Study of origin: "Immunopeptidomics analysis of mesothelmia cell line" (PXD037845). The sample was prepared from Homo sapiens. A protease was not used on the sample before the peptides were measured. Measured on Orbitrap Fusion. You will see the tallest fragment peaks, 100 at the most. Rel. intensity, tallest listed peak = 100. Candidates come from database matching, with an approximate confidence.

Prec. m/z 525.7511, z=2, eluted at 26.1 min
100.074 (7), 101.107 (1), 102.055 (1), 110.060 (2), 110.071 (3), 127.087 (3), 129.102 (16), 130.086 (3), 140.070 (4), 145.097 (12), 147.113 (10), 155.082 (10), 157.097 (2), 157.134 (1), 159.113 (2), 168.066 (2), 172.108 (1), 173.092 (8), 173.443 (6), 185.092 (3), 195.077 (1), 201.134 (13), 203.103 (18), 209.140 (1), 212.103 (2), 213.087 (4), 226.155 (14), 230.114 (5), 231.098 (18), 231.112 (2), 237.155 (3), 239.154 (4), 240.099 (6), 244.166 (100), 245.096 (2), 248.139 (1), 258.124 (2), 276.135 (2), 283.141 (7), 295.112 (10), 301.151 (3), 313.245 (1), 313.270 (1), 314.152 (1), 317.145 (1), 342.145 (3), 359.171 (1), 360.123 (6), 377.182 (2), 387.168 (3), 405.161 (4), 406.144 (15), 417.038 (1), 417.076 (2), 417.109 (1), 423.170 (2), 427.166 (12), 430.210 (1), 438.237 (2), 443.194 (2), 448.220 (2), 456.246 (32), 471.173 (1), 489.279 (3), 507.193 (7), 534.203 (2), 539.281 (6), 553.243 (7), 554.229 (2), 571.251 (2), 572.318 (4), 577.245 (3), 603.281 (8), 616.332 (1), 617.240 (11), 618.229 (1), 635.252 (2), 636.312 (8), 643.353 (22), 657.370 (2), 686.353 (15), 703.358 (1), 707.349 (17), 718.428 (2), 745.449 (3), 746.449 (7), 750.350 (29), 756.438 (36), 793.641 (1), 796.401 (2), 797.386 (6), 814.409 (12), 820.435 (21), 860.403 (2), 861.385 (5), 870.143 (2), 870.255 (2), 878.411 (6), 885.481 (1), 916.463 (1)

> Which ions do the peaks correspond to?
147.113: y1 +K; 244.166: y2 +P; 456.246: y4 +PD; 603.281: y5 +M(+15.99); 750.350: y6 +F; 878.411: y7 +Q; 173.092: b2 +AT; 301.151: b3 +Q; 448.220: b4 +F; 129.102: y1-H2O; 130.086: y1-NH3; 226.155: y2-H2O; 438.237: y4-H2O; 539.281: y5-CH4SO; 686.353: y6-CH4SO; 814.409: y7-CH4SO; 860.403: y7-H2O; 861.385: y7-NH3; 155.082: b2-H2O; 283.141: b3-H2O; 430.210: b4-H2O; 577.245: b5-H2O; 145.097: a2; 359.171: int(TQF-H2O); 360.123: int(M(+15.99)PD); 377.182: int(TQF); 423.170: int(QFM(+15.99)); 507.193: int(FM(+15.99)PD); 101.107: imm(K)

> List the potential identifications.
ATQFM(+15.99)PDPK
Confidence in the match: 99%
Likely interfering peptide: TELAM(+15.99)RQSV (2+, m/z 525.77): 231.098: b2; 489.279: y4; 636.312: y5; 707.349: y6; 820.435: y7